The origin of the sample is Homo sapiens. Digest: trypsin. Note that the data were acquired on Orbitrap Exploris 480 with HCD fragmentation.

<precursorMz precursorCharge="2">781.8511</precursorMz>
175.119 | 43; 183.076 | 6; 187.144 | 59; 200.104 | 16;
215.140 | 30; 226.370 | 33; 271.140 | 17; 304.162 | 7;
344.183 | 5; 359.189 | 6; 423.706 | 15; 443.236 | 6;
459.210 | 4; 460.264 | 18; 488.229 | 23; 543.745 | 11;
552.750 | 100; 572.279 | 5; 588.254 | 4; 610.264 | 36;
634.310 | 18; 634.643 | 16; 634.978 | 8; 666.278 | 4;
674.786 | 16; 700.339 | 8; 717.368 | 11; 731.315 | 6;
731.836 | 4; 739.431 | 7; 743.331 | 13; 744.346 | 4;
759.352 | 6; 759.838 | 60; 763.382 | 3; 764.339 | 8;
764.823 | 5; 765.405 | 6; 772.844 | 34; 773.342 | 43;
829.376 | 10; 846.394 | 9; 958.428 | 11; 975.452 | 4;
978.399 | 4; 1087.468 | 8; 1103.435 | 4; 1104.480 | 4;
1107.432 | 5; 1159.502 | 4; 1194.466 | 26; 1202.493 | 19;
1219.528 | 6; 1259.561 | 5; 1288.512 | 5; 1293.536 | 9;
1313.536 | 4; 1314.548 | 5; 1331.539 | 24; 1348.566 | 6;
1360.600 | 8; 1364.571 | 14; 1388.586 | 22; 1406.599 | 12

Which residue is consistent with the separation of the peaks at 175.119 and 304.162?
With a residue mass of 129.043, glutamate (E) matches the gap of 129.043.

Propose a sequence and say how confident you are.
- TLEDEEEQERER | 0.99

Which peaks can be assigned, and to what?
m/z 175.119: y1
m/z 187.144: a2
m/z 215.140: b2
m/z 304.162: y2
m/z 344.183: b3
m/z 423.706: y6++
m/z 443.236: y3-NH3
m/z 459.210: b4
m/z 460.264: y3
m/z 488.229: y7++
m/z 543.745: y8-H2O++
m/z 552.750: y8++
m/z 572.279: y4-NH3
m/z 588.254: b5
m/z 610.264: y9++
m/z 666.278: y10-NH3++
m/z 674.786: y10++
m/z 700.339: y5-NH3
m/z 717.368: y5
m/z 772.844: p-H2O++
m/z 773.342: p-NH3++
m/z 829.376: y6-NH3
m/z 958.428: y7-NH3
m/z 975.452: y7
m/z 1087.468: y8-NH3
m/z 1103.435: b9
m/z 1202.493: y9-NH3
m/z 1219.528: y9
m/z 1331.539: y10-NH3
m/z 1348.566: y10
m/z 1388.586: b11

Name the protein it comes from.
Ladinin-1 (LAD1, O00515), residues 19 to 30.

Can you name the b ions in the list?
b2, b3, b4, b5, b9 and b11.

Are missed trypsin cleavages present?
1 (after R10).